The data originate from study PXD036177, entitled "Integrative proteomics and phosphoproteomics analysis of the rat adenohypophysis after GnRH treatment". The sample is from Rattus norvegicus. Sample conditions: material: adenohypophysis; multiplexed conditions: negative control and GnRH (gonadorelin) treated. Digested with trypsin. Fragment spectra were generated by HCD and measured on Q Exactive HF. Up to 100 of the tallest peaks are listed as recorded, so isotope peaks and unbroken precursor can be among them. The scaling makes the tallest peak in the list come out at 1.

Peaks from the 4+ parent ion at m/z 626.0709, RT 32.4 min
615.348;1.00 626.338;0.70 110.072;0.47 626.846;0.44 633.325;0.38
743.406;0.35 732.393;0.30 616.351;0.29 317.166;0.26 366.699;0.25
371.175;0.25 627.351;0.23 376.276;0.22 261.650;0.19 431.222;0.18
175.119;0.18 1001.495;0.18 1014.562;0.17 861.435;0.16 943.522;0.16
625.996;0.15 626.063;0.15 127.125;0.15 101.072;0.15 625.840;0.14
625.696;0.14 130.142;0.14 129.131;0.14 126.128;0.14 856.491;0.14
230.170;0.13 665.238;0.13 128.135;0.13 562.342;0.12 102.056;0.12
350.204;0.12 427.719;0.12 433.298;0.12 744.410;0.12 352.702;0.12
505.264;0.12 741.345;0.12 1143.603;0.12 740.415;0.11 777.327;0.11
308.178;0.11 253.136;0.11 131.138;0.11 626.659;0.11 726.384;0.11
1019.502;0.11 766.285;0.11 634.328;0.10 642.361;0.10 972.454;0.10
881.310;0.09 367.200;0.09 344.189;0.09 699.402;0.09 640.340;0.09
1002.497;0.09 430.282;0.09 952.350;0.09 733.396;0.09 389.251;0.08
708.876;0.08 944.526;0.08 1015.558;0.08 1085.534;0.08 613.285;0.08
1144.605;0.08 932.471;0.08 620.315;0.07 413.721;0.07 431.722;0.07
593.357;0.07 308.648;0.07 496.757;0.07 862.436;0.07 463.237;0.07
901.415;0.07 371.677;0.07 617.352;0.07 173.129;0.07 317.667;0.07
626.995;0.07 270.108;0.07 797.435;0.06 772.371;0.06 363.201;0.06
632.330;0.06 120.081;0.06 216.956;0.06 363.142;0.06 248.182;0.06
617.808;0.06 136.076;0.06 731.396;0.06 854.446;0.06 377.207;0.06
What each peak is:
m/z 110.072: immonium H
m/z 376.276: y1
m/z 127.125: reporter ion
m/z 130.142: reporter ion
m/z 129.131: reporter ion
m/z 126.128: reporter ion
m/z 230.170: intact tag
m/z 128.135: reporter ion
m/z 562.342: y3
m/z 102.056: immonium E
m/z 350.204: y4^2
m/z 433.298: y2
m/z 131.138: reporter ion
m/z 972.454: b6
m/z 699.402: y4
m/z 640.340: y9^2
m/z 708.876: y10^2
m/z 1085.534: b7
m/z 901.415: b5
m/z 772.371: b4
m/z 136.076: immonium Y
Proposed sequence: [TMT6plex]-YTYDEAIHSVAWHHEGK[TMT6plex] [firm, 99%]
Molecular formula: C109[13C]8H167N27[15N]2O32; Intensity explained: 20%; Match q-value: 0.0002; From protein: Syntaxin-binding protein 5 (Stxbp5, Q9WU70); Residues: 235-251; Organism: Rattus norvegicus
Apparently also in the isolation window: [TMT6plex]-M[Oxidation]QQVEASLQPETLR [z=3] - y1 175.119, y3 389.251, b2 505.264, y5 615.348, b3 633.325, b4 732.393, y6 743.406, y7 856.491, b5 861.435, b6 932.471, y8 943.522, y9 1014.562, b7 1019.502, y10 1143.603